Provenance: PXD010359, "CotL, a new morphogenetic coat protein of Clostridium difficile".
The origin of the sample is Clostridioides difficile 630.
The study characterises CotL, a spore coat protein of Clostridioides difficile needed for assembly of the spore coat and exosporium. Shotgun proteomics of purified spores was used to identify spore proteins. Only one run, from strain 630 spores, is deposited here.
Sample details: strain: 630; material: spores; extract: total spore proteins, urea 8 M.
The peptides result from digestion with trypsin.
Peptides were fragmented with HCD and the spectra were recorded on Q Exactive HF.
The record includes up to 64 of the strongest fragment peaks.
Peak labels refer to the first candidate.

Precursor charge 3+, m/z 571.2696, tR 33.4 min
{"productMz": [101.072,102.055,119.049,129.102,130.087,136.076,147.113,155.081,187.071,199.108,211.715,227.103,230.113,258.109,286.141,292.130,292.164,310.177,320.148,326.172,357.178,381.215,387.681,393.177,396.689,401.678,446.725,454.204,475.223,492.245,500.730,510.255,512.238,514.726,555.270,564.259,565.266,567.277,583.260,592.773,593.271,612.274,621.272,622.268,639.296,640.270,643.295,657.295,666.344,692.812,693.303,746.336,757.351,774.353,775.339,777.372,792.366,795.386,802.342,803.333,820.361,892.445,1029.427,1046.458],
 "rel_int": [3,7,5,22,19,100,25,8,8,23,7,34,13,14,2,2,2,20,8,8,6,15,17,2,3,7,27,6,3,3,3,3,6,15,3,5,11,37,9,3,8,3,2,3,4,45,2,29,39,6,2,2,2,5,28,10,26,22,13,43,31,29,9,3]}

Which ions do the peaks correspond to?
147.113 y1, 310.177 y2, 381.215 y3, 510.255 y4, 567.277 y5, 666.344 y6, 795.386 y7, 892.445 y8, 446.725 y8²⁺, 792.366 y14²⁺, 657.295 b6, 820.361 b7, 1046.458 b9, 129.102 y1-H2O, 130.087 y1-NH3, 292.164 y2-H2O, 492.245 y4-H2O, 777.372 y7-H2O, 612.274 y11-H2O²⁺, 454.204 b4-NH3, 292.130 b5-NH3²⁺, 639.296 b6-H2O, 640.270 b6-NH3, 320.148 b6-H2O²⁺, 802.342 b7-H2O, 803.333 b7-NH3, 401.678 b7-H2O²⁺, 1029.427 b9-NH3, 514.726 b9-H2O²⁺, 564.259 b10-H2O²⁺, 592.773 b11-H2O²⁺, 593.271 b11-NH3²⁺, 692.812 b13-H2O²⁺, 693.303 b13-NH3²⁺, 774.353 b14-H2O²⁺, 101.072 a1, 565.266 precursor-H2O³⁺, 187.071 AD internal, 199.108 PE-CO internal, 227.103 PE internal, 258.109 GEA internal, 286.141 EVG internal, 326.172 PEV internal, 357.178 VGEA internal, 512.238 PEVGE internal, 102.055 imm(E), 136.076 imm(Y)

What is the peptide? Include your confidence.
QADREGYPEVGEAYK
Reliability: secure, 99%

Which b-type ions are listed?
b6, b7 and b9.

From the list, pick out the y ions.
y1, y2, y3, y4, y5, y6, y7, y8 and y14.

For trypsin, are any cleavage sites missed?
1, namely after R4.